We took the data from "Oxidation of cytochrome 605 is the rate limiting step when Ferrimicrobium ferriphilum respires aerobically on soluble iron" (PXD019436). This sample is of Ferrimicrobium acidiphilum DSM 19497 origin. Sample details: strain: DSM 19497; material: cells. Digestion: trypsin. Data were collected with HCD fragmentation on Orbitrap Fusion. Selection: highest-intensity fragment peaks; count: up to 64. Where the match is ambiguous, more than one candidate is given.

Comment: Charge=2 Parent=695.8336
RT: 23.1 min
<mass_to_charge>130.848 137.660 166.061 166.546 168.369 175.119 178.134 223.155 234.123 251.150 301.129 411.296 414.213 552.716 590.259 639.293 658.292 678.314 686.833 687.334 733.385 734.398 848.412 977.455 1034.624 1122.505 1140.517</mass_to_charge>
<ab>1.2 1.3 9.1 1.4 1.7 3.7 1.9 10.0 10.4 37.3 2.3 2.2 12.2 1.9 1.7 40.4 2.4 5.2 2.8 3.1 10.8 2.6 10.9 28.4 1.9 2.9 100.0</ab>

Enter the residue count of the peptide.
Length: 11 residues.

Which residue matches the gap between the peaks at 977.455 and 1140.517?
Observed 163.062, residue mass 163.063, matched to tyrosine (Y).

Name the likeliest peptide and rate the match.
{"LHYEDSQTLER": "99%"}

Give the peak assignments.
y(9)+ at 1140.517, y(10)++ at 639.293, b(2)+ at 251.150, y(8)+ at 977.455, b(3)+ at 414.213, y(7)+ at 848.412, y(6)+ at 733.385, a(2)+ at 223.155, y(1)+ at 175.119, prec-H2O++ isotope at 687.334, y(9)-H2O+ at 1122.505, prec-H2O++ at 686.833, internal HY at 301.129

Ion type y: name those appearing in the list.
y1, y6, y7, y8, y9 and y10.

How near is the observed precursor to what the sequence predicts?
The mass error is +0.1 ppm, as the calculated m/z is 695.8335.